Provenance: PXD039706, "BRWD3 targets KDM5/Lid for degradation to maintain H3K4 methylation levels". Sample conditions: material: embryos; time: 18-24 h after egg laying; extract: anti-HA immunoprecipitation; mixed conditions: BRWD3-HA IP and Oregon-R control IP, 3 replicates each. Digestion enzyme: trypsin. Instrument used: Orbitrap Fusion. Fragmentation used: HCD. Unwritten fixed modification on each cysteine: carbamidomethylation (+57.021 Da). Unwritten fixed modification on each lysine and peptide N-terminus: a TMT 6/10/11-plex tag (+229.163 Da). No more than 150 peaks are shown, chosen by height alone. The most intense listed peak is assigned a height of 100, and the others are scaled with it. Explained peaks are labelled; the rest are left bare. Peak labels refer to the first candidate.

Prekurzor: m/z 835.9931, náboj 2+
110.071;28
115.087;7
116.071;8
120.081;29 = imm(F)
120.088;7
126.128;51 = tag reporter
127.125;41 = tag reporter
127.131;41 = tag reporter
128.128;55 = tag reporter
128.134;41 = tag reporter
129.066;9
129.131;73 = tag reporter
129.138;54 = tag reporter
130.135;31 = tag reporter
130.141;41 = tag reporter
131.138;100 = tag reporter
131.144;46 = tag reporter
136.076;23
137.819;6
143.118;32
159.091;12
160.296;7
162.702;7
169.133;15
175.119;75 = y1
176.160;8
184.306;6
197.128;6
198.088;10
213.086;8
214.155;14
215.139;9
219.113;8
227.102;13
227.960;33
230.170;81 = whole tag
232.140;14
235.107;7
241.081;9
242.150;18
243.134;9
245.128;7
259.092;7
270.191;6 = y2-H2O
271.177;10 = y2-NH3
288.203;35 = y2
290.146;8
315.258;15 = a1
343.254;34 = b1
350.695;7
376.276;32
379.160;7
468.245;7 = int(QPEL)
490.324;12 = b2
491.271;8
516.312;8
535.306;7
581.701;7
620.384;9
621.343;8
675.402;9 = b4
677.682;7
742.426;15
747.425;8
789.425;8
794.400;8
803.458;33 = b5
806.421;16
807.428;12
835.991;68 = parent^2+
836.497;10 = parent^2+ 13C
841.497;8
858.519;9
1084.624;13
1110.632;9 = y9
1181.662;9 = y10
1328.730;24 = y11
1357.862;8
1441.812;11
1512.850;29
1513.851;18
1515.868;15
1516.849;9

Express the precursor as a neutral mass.
It is 1669.972 Da, since (m/z − 1.00728) × 2 gives that value.

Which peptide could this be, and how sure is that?
1. LFANQPELQILR: 0.99

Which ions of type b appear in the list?
b1, b2, b4 and b5.

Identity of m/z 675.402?
At m/z 675.402: b4, corresponding to the first 4 residues (LFAN), charge 1+.

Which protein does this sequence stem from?
Protein toll (Tl, P08953), residues 314 to 325; the same sequence is also encoded elsewhere (other genes: 1).

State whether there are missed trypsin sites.
No.